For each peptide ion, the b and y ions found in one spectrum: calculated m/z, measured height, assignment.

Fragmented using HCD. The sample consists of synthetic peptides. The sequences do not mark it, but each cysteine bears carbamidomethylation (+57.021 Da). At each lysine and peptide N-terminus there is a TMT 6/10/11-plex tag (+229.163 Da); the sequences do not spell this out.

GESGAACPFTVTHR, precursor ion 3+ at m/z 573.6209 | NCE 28
175.119 8.0 "y1"
307.174 3.0 "y5^2+"
312.178 5.0 "y2"
380.709 3.0 "y6^2+"
413.226 15.0 "y3"
416.234 2.0 "b2"
429.235 79.0 "y7^2+"
503.266 1.0 "b3"
509.250 24.0 "y8^2+"
512.294 18.0 "y4"
544.769 3.0 "y9^2+"
560.288 16.0 "b4"
613.342 42.0 "y5"
631.325 62.0 "b5"
702.362 94.0 "b6"
760.410 17.0 "y6"
857.463 100.0 "y7"
862.393 44.0 "b7"
1017.493 5.0 "y8"

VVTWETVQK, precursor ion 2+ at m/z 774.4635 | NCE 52
329.239 100.0 "b1"
376.276 18.0 "y1"
428.307 43.0 "b2"
504.334 11.0 "y2"
529.355 27.0 "b3"
603.403 4.0 "y3"
704.450 2.0 "y4"
715.434 4.0 "b4"
844.477 6.0 "b5"
945.524 1.0 "b6"

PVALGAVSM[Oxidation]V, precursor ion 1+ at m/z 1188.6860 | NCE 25
352.154 3.0 "y3"
426.291 26.0 "b2"
497.328 32.0 "b3"
579.281 1.0 "y6"
610.413 56.0 "b4"
667.434 21.0 "b5"
692.365 4.0 "y7"
738.471 54.0 "b6"
763.402 4.0 "y8"
837.540 100.0 "b7"
924.572 32.0 "b8"
1071.607 13.0 "b9"

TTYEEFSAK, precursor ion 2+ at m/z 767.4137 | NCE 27
331.218 98.0 "b1"
376.276 100.0 "y1"
432.266 62.0 "b2"
447.313 46.0 "y2"
534.345 71.0 "y3"
595.329 61.0 "b3"
681.413 95.0 "y4"
724.371 99.0 "b4"
810.456 81.0 "y5"
853.414 96.0 "b5"
939.498 60.0 "y6"
1000.482 45.0 "b6"
1087.515 37.0 "b7"
1102.562 42.0 "y7"
1158.552 30.0 "b8"
1203.609 70.0 "y8"

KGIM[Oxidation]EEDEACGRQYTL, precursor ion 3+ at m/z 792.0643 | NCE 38
132.102 11.8 "y1"
233.150 37.3 "y2"
294.218 23.5 "b1^2+"
322.728 47.1 "b2^2+"
379.270 100.0 "b3^2+"
452.788 13.7 "b4^2+"
517.309 15.7 "b5^2+"
581.831 11.8 "b6^2+"
587.428 17.7 "b1"
639.344 41.2 "b7^2+"
644.450 13.7 "b2"
680.373 5.9 "y5"
703.866 27.4 "b8^2+"
737.394 29.4 "y6"
739.384 23.5 "b9^2+"
757.534 13.7 "b3"
819.399 5.9 "b10^2+"
847.910 3.9 "b11^2+"
897.425 31.4 "y7"
968.462 47.1 "y8"
1097.504 60.8 "y9"
1212.531 27.4 "y10"
1341.574 17.7 "y11"
1470.617 9.8 "y12"

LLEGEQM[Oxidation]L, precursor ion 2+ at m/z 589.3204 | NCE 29
132.102 2.0 "y1"
279.137 43.0 "y2"
343.254 8.0 "b1"
407.196 4.0 "y3"
456.338 26.0 "b2"
585.381 56.0 "b3"
642.402 30.0 "b4"
771.445 81.0 "b5"
899.504 100.0 "b6"
1046.539 9.0 "b7"

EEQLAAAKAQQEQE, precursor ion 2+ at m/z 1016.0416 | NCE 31
359.213 40.0 "b1"
488.255 46.0 "b2"
616.314 50.0 "b3"
650.387 50.0 "b8^2+"
685.906 26.0 "b9^2+"
729.398 56.0 "b4"
749.935 57.0 "b10^2+"
800.435 55.0 "b5"
813.964 65.0 "b11^2+"
871.472 31.0 "b6"
878.486 100.0 "b12^2+"
942.509 97.0 "b7"
1089.574 27.0 "y7"
1160.611 27.0 "y8"
1231.648 34.0 "y9"
1299.767 14.0 "b8"
1302.685 40.0 "y10"
1415.769 18.0 "y11"